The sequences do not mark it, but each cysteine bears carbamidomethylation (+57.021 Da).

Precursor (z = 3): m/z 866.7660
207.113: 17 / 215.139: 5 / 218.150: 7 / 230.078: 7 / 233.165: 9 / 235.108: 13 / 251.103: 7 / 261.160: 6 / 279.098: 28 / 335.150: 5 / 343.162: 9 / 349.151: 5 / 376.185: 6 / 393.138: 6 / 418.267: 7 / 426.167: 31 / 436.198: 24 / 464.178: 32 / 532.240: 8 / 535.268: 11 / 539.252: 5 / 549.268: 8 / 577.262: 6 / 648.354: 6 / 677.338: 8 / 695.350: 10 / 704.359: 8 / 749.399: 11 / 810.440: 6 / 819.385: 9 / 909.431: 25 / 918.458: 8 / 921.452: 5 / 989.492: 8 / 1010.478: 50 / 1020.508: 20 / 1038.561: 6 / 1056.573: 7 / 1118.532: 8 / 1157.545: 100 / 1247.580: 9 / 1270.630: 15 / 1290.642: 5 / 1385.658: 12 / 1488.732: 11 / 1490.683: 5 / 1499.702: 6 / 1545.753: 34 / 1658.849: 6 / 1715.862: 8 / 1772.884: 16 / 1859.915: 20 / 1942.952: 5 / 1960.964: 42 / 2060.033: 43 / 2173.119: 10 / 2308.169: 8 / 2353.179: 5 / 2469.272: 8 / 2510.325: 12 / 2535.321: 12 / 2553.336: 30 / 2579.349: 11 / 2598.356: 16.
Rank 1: YDFIVTSGGIGPTHDDITYQSIAK (confident)
Formula: C117H176N28O39
Theoretical neutral mass: 2597.2649 Da
Precursor error: +4.3 ppm
Explained intensity: 33%
Backbone bonds with an ion: 14 of 23
Source protein: MoaB/Mog domain-containing protein (SMACR_09274, A0A8S8ZH58)
Residues: 36-59
Species: Sordaria macrospora
Order not shown by the fragments: Y1-D2, P12-T13, H14-I17, T18-Q20, S21-I22, A23-K24
Ions assigned: y2 (218.150) | a2 (251.103) | b2 (279.098) | internal DFI (376.185) | y4 (418.267) | b3 (426.167) | b4 (539.252) | y7 (810.440) | y18-H2O++ (921.452) | y11 (1290.642) | y13 (1488.732) | y14 (1545.753) | y15 (1658.849) | y16 (1715.862) | y17 (1772.884) | y18 (1859.915) | y19-H2O (1942.952) | y19 (1960.964) | y20 (2060.033) | y21 (2173.119)

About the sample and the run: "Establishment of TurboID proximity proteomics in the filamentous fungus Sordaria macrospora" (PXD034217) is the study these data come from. This one is from Sordaria macrospora. The sample: material: mycelium; medium: Sordaria Westergaard's medium with 50 nM biotin and 40 mg/L arginine; time: 4 days growth; treatment: biotin boost 10 µM, 30 min; extract: biotin affinity purification (Strep-Tactin). Peptides were produced with trypsin as the protease. Run on Q Exactive HF. Multiply charged fragments may be listed at their singly charged m/z, since the data were charge-deconvoluted.